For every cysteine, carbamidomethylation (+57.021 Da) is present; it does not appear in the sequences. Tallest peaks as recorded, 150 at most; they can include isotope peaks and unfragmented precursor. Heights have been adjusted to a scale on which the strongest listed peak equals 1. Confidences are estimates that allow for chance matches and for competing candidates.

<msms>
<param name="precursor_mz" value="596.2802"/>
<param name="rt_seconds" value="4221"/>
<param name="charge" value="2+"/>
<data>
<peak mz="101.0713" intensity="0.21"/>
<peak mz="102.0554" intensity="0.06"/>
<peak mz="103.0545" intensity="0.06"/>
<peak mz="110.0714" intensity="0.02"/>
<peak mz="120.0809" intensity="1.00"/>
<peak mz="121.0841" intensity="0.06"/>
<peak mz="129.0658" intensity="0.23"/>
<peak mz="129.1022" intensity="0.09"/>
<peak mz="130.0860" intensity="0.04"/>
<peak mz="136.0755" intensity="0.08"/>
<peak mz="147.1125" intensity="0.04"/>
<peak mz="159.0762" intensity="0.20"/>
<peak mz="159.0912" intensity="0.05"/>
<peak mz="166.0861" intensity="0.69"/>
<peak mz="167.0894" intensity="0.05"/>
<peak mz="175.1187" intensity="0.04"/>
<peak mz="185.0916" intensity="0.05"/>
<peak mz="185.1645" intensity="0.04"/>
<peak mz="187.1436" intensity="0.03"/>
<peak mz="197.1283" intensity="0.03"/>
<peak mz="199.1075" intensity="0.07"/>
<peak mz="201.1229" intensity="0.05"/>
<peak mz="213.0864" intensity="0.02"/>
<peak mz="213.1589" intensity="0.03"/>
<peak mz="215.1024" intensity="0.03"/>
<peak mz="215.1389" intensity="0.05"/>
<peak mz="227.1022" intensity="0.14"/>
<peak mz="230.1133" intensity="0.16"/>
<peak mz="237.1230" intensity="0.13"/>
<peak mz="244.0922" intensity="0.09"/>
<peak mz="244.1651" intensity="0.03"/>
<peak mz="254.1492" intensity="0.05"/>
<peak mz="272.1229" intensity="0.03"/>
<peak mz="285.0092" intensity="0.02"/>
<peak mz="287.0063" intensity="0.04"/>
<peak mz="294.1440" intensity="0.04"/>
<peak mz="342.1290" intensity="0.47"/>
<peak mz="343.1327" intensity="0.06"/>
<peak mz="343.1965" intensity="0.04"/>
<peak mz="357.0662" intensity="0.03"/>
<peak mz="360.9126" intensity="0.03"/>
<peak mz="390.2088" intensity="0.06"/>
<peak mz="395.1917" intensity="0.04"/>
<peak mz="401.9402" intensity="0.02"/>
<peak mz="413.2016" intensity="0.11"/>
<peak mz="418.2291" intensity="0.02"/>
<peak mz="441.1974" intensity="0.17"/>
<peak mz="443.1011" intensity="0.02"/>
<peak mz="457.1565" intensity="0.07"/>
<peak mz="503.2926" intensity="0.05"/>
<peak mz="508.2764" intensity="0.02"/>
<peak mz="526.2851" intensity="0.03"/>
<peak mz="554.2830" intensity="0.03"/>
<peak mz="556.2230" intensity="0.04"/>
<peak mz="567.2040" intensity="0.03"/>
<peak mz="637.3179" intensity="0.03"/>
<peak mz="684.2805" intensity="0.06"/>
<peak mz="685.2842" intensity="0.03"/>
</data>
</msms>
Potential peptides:
* GADPEDVITGAF (confidence 99%)
Modified residues: none
Calculated monoisotopic mass: 1190.5455 Da
Cleavages seen: 7 of 11
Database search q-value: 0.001
Matched peaks: 101.0713 a(2); 102.0554 imm(E); 120.0809 imm(F); 121.0841 imm(F)+i; 129.0658 b(2); 159.0762 internal TG; 166.0861 y(1); 167.0894 y(1)+i; 185.0916 internal DP-CO; 185.1645 internal VI-CO; 187.1436 internal IT-CO; 197.1283 internal IT-H2O; 199.1075 internal PE-CO; 213.0864 internal DP; 213.1589 internal VI; 215.1024 internal DV; 215.1389 internal IT; 227.1022 internal PE; 230.1133 internal TGA; 237.1230 y(2); 244.0922 b(3); 294.1440 y(3); 342.1290 internal DPE; 343.1327 internal DPE+i; 343.1965 internal ITGA; 395.1917 y(4); 441.1974 internal PEDV; 457.1565 internal DPED; 508.2764 y(5); 554.2830 internal PEDVI; 567.2040 b(6)-H2O; 684.2805 b(7); 685.2842 b(7)+i

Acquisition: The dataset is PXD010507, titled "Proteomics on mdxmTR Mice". The sample was sourced from Mus musculus. Label-free proteomics of skeletal muscle from mdxmTR mice, a Duchenne muscular dystrophy model lacking dystrophin and the telomerase RNA component. The sample: strain: mdxmTR; material: skeletal muscle. Protease: trypsin. Analysis was carried out on Q Exactive.